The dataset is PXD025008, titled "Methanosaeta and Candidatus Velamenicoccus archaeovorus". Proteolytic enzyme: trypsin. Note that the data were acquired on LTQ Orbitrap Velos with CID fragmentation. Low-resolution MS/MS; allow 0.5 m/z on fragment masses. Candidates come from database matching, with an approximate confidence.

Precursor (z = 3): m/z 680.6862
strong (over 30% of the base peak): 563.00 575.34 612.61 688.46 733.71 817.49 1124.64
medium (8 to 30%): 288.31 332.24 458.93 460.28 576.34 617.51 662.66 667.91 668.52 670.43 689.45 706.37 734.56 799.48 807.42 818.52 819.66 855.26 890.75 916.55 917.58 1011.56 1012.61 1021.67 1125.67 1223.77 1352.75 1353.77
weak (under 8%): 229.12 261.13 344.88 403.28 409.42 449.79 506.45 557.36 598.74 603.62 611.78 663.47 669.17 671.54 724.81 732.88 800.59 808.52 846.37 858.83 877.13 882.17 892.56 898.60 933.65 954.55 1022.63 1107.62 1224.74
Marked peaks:
288.31: y2 +LR
403.28: y3 +D
460.28: y4 +G
575.34: y5 +N[Deamidated]
688.46: y6 +I
344.88: y6 2+
817.49: y7 +E
409.42: y7 2+
916.55: y8 +V
458.93: y8 2+
617.51: y11 2+ +FGI
855.26: y15 2+
890.75: y16 2+ +A
261.13: b2 +IF
332.24: b3 +A
706.37: b6 +PYN
807.42: b7 +T
954.55: b8 +F
1011.56: b9 +G
1124.64: b10 +I
563.00: b10 2+
1223.77: b11 +V
612.61: b11 2+
1352.75: b12 +E
733.71: b13 2+ +I
877.13: b16 2+ +N[Deamidated]GD
933.65: b17 2+ +L
557.36: y5-H2O
670.43: y6-H2O
799.48: y7-H2O
898.60: y8-H2O
1107.62: b10-NH3
603.62: b11-H2O 2+
667.91: y12 2+ or b12-H2O 2+
576.34: y5 iso1
671.54: y6-H2O iso1
689.45: y6 iso1
800.59: y7-H2O iso1
808.52: b7 iso1
818.52: y7 iso1
917.58: y8 iso1
1012.61: b9 iso1
1125.67: b10 iso1
1224.74: b11 iso1
1353.77: b12 iso1
Peptide: IFAPYNTFGIVEIN[Deamidated]GDLR [98%]
Modifications: deamidation on N14 | Molecular formula: C95H142N22O28 | Theoretical neutral mass: 2039.0364 Da | Explained intensity: 88% | Cleavages seen: 14 of 17 | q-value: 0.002 | Precursor neutral mass: 2039.037 Da